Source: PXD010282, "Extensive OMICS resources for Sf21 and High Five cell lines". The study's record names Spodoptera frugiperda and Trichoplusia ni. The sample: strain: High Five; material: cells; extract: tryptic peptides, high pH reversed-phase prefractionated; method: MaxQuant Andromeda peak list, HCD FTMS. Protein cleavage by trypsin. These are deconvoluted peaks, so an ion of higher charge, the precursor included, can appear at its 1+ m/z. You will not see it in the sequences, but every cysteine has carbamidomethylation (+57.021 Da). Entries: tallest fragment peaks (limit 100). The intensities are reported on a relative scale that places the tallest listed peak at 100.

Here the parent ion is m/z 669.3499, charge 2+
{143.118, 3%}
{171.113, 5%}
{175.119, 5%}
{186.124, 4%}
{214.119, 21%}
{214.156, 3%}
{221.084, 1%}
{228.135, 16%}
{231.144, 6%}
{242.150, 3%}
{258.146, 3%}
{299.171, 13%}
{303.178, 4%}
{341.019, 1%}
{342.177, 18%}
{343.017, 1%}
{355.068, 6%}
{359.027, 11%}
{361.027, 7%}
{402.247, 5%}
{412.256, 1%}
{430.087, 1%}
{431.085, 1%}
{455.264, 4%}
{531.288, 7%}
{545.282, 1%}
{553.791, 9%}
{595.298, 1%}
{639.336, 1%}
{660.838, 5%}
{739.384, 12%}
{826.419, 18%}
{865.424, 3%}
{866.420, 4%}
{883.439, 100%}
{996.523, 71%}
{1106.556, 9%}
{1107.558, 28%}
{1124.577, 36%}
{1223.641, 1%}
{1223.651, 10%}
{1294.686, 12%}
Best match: [+43.0058]-AVQLGSAHEVQR [0.85]
Modified residues: carbamylation on the N-terminus
Precursor mass error: +0.4 ppm
Bond coverage: 10 of 11
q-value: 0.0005
What each peak is: LG-CO internal 143.118, LG internal 171.113, y_1+ 175.119, a_2+ 186.124, b_2+ 214.119, QL-CO internal 214.156, VQ internal 228.135, QL internal 242.150, LGS internal 258.146, QLG internal 299.171, y_2+ 303.178, b_3+ 342.177, y_3+ 402.247, b_4+ 455.264, y_4+ 531.288, y_10-H2O++ 553.791, parent-NH3++ 660.838, y_6+ 739.384, y_7+ 826.419, y_8-H2O+ 865.424, y_8-NH3+ 866.420, y_8+ 883.439, y_9+ 996.523, y_10-NH3+ 1107.558, y_10+ 1124.577, y_11+ 1223.651